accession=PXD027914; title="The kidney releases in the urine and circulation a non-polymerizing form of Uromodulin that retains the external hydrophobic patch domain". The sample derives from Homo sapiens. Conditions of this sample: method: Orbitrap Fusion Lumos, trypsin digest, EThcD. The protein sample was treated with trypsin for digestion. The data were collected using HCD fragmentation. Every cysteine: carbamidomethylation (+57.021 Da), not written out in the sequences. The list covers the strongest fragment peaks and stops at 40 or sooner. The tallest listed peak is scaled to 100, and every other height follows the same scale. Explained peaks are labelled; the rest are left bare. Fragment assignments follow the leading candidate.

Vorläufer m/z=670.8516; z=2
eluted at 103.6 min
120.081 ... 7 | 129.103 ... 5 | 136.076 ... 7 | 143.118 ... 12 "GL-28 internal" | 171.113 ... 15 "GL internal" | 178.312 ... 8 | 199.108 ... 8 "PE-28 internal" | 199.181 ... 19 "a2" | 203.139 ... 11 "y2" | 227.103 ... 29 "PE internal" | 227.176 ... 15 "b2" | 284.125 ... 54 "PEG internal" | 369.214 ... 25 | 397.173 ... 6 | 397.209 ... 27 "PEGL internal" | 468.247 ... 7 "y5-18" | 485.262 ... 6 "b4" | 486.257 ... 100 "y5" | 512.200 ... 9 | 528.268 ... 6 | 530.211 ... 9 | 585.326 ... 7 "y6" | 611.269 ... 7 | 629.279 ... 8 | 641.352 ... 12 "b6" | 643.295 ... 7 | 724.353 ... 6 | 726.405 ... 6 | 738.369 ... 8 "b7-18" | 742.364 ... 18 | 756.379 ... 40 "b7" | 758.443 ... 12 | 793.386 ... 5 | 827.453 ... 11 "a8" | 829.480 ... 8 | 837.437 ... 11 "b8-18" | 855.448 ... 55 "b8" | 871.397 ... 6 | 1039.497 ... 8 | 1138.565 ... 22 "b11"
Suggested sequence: LIEEGVDVPEGLA - 99%
Modified residues: none
Precursor mass error: +1.1 ppm
Protein match: Pro-epidermal growth factor (EGF, P01133)
Observed mass: 1339.689 Da
Residues whose order the peaks leave open: G5-V6, P9-G11, L12-A13